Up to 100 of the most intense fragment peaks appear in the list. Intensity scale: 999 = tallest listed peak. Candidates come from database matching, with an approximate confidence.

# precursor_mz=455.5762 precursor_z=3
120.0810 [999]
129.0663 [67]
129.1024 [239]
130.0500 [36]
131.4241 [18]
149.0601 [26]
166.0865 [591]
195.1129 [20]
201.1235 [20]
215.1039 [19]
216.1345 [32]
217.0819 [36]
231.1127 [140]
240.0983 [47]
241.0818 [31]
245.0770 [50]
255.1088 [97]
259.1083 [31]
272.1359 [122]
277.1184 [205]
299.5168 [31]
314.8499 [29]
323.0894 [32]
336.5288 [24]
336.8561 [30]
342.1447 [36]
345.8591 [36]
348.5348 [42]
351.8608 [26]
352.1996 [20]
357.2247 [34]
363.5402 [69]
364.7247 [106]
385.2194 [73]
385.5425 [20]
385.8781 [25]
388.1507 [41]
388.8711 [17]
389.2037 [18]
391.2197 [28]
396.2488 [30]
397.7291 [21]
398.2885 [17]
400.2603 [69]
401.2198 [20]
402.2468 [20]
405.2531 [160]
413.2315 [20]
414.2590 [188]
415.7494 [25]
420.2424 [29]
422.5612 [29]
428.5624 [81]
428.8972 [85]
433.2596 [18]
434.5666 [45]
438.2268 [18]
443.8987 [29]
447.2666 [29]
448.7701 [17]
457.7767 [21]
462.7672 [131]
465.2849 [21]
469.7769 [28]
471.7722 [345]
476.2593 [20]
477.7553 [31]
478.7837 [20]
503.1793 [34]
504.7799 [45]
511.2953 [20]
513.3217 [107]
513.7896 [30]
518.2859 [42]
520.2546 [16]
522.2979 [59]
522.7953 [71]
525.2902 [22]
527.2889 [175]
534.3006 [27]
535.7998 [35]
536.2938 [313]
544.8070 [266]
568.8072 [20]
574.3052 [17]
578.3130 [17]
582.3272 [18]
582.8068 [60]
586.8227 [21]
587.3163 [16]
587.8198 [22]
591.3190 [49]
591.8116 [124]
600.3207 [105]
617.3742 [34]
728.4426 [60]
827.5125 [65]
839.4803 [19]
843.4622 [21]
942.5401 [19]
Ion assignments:
m/z 166.09: y1+
m/z 272.14: b2+
m/z 385.22: b3+
m/z 728.44: b6+
m/z 364.72: b6++
m/z 827.51: b7+
m/z 414.26: b7++
m/z 942.54: b8+
m/z 471.77: b8++
m/z 536.29: b9++
m/z 600.32: b10++
m/z 277.12: y2-NH3+
m/z 255.11: b2-NH3+
m/z 405.25: b7-H2O++
m/z 462.77: b8-H2O++
m/z 527.29: b9-H2O++
m/z 591.32: b10-H2O++
m/z 591.81: b10-NH3++
m/z 357.22: a3+
m/z 215.10: int(VD)
m/z 216.13: int(KS)
m/z 217.08: int(DE-CO)
m/z 245.08: int(DE)
m/z 398.29: int(RIK)
m/z 120.08: imm F
What it could be:
  DRIKSKVDEQF	0.99
Modifications: none; Chemical formula: C59H97N17O20; Monoisotopic mass: 1363.7096 Da; Mass error: -2.1 ppm; Explained intensity: 58%; Bond coverage: 7 of 10; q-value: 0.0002; Stretches of unproven order: D1-R2, K4-K6

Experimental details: Digestion protease: Asp-N. Acquired on Orbitrap Exploris 480 with HCD.